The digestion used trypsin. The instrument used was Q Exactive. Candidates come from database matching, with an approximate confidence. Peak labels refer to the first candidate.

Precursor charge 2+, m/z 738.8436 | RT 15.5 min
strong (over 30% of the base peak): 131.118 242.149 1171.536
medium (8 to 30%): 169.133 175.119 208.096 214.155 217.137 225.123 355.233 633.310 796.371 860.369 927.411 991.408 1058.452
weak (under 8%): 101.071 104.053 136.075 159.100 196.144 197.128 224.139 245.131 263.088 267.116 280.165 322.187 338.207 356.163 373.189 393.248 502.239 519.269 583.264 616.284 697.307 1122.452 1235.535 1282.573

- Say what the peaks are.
  242.15 [b2], 1171.54 [y9-CH4SO], 1058.45 [y8-CH4SO], 927.41 [y7-CH4SO], 225.12 [b2-NH3], 355.23 [b3], 796.37 [y6-CH4SO], 175.12 [y1], 214.16 [a2], 860.37 [y6], 991.41 [y7], 217.14 [int LM-CO], 633.31 [y5-CH4SO], 245.13 [int LM], 1122.45 [y8], 104.05 [imm(M)], 697.31 [y5], 1235.54 [y9], 322.19 [y2], 373.19 [int QLM], 519.27 [y4-CH4SO], 224.14 [b2-H2O], 263.09 [int MM], 338.21 [b3-NH3], 136.08 [imm(Y)], 101.07 [imm(Q)], 583.26 [y4]

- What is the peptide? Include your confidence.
  LQLMMYNNM(ox)FR
Match confidence: 0.99

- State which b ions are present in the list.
  b2 and b3.

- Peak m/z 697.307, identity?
  For m/z 697.307, the assignment is y5: the last 5 residues (NNMFR), charge 1+.

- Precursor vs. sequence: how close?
  A theoretical m/z of 738.8435 puts the error at +0.2 ppm.

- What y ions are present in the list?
  y1, y2, y4, y5, y6, y7, y8 and y9.